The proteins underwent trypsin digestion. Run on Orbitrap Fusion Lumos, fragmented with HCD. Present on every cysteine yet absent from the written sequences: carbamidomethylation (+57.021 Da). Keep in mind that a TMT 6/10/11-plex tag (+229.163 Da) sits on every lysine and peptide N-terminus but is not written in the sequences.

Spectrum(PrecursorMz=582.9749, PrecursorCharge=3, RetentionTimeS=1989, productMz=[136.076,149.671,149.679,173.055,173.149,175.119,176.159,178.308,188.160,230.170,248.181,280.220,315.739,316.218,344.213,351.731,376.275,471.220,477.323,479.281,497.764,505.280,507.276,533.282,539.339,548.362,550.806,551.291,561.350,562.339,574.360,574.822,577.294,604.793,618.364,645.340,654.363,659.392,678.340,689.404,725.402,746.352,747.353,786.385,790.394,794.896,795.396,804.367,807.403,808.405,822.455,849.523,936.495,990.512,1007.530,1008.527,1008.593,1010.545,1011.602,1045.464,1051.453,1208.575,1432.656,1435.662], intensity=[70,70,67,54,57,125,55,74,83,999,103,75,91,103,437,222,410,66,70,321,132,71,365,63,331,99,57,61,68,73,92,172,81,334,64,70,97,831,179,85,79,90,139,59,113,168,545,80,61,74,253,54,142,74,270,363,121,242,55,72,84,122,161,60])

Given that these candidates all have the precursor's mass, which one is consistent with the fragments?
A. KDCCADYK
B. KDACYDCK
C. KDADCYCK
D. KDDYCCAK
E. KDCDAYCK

A fits best. Matched b and y ions stand at 8 for A, 3 for B, 3 for C, 3 for D and 3 for E.

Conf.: very high, 99%
Fragment assignments: 136.076 is immonium Y, 230.170 is whole tag, 351.731 is b2++, 376.275 is y1, 539.339 is y2, 577.294 is precursor-NH3+++, 604.793 is b6++, 654.363 is y3, 725.402 is y4, 1045.464 is y6, 1208.575 is b6